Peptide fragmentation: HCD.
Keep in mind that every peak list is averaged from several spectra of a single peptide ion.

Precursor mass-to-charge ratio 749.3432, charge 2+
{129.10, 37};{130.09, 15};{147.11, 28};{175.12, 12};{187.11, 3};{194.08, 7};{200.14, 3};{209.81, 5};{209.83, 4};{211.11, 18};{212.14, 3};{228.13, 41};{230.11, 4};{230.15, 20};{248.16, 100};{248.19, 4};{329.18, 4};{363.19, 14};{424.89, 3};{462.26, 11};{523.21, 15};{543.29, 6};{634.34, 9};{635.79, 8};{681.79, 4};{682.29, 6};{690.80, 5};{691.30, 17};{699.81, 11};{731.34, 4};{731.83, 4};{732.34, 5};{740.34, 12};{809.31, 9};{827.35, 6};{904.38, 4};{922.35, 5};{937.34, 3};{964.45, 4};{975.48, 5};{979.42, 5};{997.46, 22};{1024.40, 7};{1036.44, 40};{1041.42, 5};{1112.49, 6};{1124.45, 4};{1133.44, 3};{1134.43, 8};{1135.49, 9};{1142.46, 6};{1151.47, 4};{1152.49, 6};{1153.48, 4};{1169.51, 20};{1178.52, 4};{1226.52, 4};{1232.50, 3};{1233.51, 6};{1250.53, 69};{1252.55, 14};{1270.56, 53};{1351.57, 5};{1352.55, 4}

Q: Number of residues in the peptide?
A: Residues: 14.

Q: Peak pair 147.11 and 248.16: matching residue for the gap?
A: A residue mass of 101.05, that of threonine (T), matches the observed gap of 101.05.

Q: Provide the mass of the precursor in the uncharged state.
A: (m/z − 1.00728) × 2 = 1496.672 Da.

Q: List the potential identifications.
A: VQTGDGINNDVDTK, carrying a sodium ion in place of a proton (+21.982 Da) at an undetermined site [0.99]

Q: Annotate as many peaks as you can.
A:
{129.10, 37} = y1-H2O;{130.09, 15} = y1-NH3;{147.11, 28} = y1;{175.12, 12} = none;{187.11, 3} = none;{194.08, 7} = none;{200.14, 3} = a2;{209.81, 5} = none;{209.83, 4} = none;{211.11, 18} = b2-NH3;{212.14, 3} = none;{228.13, 41} = b2;{230.11, 4} = internal QT;{230.15, 20} = y2-H2O;{248.16, 100} = y2;{248.19, 4} = none;{329.18, 4} = b3;{363.19, 14} = y3;{424.89, 3} = none;{462.26, 11} = y4;{523.21, 15} = none;{543.29, 6} = none;{634.34, 9} = none;{635.79, 8} = y12++;{681.79, 4} = none;{682.29, 6} = none;{690.80, 5} = y13-H2O++;{691.30, 17} = y13-NH3++;{699.81, 11} = y13++;{731.34, 4} = none;{731.83, 4} = none;{732.34, 5} = none;{740.34, 12} = precursor-H2O++;{809.31, 9} = none;{827.35, 6} = y7;{904.38, 4} = none;{922.35, 5} = none;{937.34, 3} = none;{964.45, 4} = none;{975.48, 5} = none;{979.42, 5} = none;{997.46, 22} = y9;{1024.40, 7} = none;{1036.44, 40} = b10;{1041.42, 5} = none;{1112.49, 6} = y10;{1124.45, 4} = none;{1133.44, 3} = none;{1134.43, 8} = none;{1135.49, 9} = b11;{1142.46, 6} = none;{1151.47, 4} = none;{1152.49, 6} = y11-NH3;{1153.48, 4} = y11-NH3 isotope;{1169.51, 20} = y11;{1178.52, 4} = none;{1226.52, 4} = none;{1232.50, 3} = b12-H2O;{1233.51, 6} = b12-NH3;{1250.53, 69} = b12;{1252.55, 14} = y12-H2O;{1270.56, 53} = y12;{1351.57, 5} = b13;{1352.55, 4} = none

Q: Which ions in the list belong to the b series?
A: b2, b3, b10, b11, b12 and b13.